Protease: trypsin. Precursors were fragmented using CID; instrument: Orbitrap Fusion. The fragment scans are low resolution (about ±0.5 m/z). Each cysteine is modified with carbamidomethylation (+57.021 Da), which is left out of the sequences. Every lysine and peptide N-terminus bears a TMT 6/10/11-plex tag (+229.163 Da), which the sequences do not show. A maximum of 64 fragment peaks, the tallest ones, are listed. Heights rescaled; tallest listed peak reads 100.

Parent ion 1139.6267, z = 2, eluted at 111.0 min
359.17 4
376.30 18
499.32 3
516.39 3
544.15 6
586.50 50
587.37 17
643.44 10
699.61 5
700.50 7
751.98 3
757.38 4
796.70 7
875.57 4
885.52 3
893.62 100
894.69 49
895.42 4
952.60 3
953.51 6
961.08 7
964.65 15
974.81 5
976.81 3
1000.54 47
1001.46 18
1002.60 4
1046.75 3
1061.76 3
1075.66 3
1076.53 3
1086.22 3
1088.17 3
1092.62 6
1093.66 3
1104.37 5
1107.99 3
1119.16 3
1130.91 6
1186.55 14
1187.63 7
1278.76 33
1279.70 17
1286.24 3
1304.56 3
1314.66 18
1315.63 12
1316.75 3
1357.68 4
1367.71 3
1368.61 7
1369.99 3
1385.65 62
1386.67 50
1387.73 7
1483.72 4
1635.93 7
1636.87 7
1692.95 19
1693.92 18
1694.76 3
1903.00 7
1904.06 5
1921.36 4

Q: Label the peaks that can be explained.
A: 376.30 y1; 586.50 y3; 699.61 y4; 796.70 y5; 893.62 y6; 964.65 y7; 1092.62 y8; 1278.76 y10; 1635.93 y14; 359.17 b1; 643.44 b5; 700.50 b6; 757.38 b7; 885.52 b8; 1000.54 b9; 1186.55 b11; 1314.66 b12; 1385.65 b13; 1692.95 b16; 875.57 y6-H2O; 1075.66 y8-NH3; 1367.71 b13-H2O; 1368.61 b13-NH3; 516.39 a4; 1357.68 a13; 587.37 y3 isotope; 894.69 y6 isotope; 1001.46 b9 isotope; 1076.53 y8-NH3 isotope; 1093.66 y8 isotope; 1187.63 b11 isotope; 1279.70 y10 isotope; 1315.63 b12 isotope; 1386.67 b13 isotope; 1636.87 y14 isotope; 1693.92 b16 isotope

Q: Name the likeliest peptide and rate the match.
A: EGGAVGGQDGEQAPPLPIK - very strong